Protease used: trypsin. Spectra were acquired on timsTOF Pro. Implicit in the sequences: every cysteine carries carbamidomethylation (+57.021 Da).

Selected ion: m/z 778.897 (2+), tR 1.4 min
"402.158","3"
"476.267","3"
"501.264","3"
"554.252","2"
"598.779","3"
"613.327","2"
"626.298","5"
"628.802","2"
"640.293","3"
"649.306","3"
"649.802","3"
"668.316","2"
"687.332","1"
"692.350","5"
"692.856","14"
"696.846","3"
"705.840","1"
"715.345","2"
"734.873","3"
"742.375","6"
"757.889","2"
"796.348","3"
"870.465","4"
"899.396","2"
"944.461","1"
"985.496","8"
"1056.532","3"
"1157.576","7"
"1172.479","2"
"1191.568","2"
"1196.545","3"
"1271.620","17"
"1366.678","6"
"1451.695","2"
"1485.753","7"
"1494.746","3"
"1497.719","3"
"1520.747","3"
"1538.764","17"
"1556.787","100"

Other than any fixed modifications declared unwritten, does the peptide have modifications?
The answer is no.

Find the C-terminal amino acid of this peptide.
K = lysine.

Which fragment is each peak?
ion	m/z
y(4)+	476.267
y(5)+	613.327
y(6)+	742.375
y(7)+	870.465
y(8)+	985.496
y(9)+	1056.532
y(10)+	1157.576
y(11)+	1271.620
y(12)++	692.856
y(13)+	1485.753
b(5)+	501.264
b(7)+	687.332
b(9)+	944.461
b(11)+	1196.545
b(11)++	598.779
b(12)++	649.306
b(13)++	705.840
y(12)-H2O+	1366.678
y(13)-NH3++	734.873
b(12)-H2O++	640.293
b(13)-H2O++	696.846
precursor+	1556.787
int NTAD	402.158
b(12)++ isotope	649.802

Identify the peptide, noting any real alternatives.
ATINTADKEHDTLK
Chance of being right: 0.99

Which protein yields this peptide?
Complement C5-like (LOC113080102, A0A6P6NJ04, Carassius auratus), residues 392 to 405; the same sequence is also encoded elsewhere (other genes: 1).

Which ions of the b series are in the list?
b5, b7, b9, b11, b12 and b13.

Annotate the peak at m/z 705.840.
At m/z 705.840: b(13)++, corresponding to the first 13 residues (ATINTADKEHDTL), charge 2+.